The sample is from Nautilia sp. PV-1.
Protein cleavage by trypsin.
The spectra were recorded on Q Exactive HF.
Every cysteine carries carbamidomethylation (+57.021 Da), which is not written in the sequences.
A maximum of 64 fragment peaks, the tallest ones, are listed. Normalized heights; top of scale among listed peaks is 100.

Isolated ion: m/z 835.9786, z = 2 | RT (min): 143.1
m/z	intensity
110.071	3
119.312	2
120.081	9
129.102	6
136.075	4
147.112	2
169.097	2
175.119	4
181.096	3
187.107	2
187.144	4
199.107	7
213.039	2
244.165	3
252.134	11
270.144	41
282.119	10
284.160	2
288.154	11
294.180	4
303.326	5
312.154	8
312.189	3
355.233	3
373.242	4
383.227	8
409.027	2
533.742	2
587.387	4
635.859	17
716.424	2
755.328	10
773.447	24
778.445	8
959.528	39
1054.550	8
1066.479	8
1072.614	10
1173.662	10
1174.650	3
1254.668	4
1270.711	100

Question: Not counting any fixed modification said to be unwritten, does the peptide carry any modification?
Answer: None to report.

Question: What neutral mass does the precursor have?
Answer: By the relation M = (m/z − 1.00728) × 2, M is 1669.943 Da.

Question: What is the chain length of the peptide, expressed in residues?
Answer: 15 residues.

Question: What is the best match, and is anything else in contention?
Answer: VSTLPTIWGESIVIR
How sure: 99%

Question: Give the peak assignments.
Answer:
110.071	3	n/a
119.312	2	n/a
120.081	9	n/a
129.102	6	n/a
136.075	4	n/a
147.112	2	n/a
169.097	2	b2-H2O
175.119	4	y1
181.096	3	int(PT-H2O)
187.107	2	b2
187.144	4	n/a
199.107	7	int(PT)
213.039	2	n/a
244.165	3	n/a
252.134	11	n/a
270.144	41	b3-H2O
282.119	10	n/a
284.160	2	n/a
288.154	11	b3
294.180	4	int(TLP-H2O)
303.326	5	n/a
312.154	8	n/a
312.189	3	int(TLP)
355.233	3	n/a
373.242	4	n/a
383.227	8	b4-H2O
409.027	2	n/a
533.742	2	n/a
587.387	4	y5
635.859	17	y11²⁺
716.424	2	y6
755.328	10	n/a
773.447	24	y7
778.445	8	n/a
959.528	39	y8
1054.550	8	n/a
1066.479	8	n/a
1072.614	10	y9
1173.662	10	y10
1174.650	3	n/a
1254.668	4	n/a
1270.711	100	y11

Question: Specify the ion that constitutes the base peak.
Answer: m/z 1270.711 is assigned as y11, that is, the last 11 residues (PTIWGESIVIR), charge 1+.

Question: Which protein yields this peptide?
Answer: Type II secretion system protein E (NAMH_1148, B9LA86, Nautilia profundicola), residues 253 to 267.

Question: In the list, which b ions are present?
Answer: b2 and b3.